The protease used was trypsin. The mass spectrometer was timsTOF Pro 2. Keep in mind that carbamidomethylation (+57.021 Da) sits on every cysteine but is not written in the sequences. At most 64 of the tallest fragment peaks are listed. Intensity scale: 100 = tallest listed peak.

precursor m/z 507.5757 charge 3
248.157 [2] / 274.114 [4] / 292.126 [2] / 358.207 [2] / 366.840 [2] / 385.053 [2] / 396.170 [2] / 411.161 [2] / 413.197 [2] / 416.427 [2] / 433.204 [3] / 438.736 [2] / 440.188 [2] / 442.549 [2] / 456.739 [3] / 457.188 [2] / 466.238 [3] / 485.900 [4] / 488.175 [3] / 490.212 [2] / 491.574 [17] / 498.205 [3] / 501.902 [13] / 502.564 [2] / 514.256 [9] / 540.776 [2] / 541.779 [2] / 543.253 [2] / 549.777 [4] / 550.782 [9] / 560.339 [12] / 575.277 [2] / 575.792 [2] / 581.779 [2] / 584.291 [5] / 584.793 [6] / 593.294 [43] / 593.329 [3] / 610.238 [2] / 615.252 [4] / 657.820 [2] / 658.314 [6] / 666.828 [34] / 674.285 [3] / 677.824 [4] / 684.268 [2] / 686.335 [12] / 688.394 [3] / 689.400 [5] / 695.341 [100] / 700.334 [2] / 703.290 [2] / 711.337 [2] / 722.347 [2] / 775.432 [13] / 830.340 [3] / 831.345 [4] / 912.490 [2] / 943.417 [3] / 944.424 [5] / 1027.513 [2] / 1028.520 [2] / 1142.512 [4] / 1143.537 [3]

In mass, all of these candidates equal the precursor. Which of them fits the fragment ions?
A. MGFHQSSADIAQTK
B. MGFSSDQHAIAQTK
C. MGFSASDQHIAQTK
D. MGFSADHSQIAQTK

Best fit: D

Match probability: 99%
Interpreted peaks: 248.157 (y2) | 292.126 (GFS internal) | 358.207 (y3-H2O) | 411.161 (SADH internal) | 466.238 (HSQI internal) | 501.902 (prec-NH3^3) | 514.256 (y9^2) | 540.776 (y10-H2O^2) | 549.777 (y10^2) | 560.339 (y5) | 584.291 (y11-H2O^2) | 584.793 (y11-H2O^2 M+1) | 593.294 (y11^2) | 657.820 (y12-H2O^2) | 658.314 (y12-NH3^2) | 666.828 (y12^2) | 686.335 (y13-H2O^2) | 688.394 (y6) | 695.341 (y13^2) | 775.432 (y7) | 912.490 (y8) | 1027.513 (y9) | 1028.520 (y9 M+1)